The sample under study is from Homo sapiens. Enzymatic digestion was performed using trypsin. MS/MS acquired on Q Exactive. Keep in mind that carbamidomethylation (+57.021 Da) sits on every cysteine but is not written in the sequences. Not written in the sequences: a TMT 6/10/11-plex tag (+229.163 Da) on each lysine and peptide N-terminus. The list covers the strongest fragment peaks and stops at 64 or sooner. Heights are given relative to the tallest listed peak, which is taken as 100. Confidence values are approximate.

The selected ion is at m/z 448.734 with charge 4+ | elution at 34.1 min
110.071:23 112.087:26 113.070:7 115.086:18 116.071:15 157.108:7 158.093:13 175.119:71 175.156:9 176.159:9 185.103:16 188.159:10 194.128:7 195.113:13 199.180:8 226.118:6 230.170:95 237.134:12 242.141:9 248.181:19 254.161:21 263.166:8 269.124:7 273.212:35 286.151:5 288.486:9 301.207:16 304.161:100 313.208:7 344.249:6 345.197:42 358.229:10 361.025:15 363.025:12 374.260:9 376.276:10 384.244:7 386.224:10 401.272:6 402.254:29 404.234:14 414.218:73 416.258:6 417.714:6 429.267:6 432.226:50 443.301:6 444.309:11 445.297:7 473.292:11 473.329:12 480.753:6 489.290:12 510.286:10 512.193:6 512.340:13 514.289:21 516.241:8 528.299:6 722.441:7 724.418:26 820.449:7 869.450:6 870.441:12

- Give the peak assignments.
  {"175.119": "y1", "304.161": "y2", "516.241": "y4", "514.289": "y7^2", "345.197": "b1", "512.193": "b2", "157.108": "y1-H2O", "158.093": "y1-NH3", "286.151": "y2-H2O", "414.218": "b2-H3PO4", "512.340": "internal PGK", "724.418": "internal PGKPD", "112.087": "imm R-NH3", "230.170": "cleaved tag"}

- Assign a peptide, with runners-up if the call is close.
  DS[Phospho]PRPGKPDER - 99%

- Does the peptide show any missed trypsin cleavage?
  Count: 0.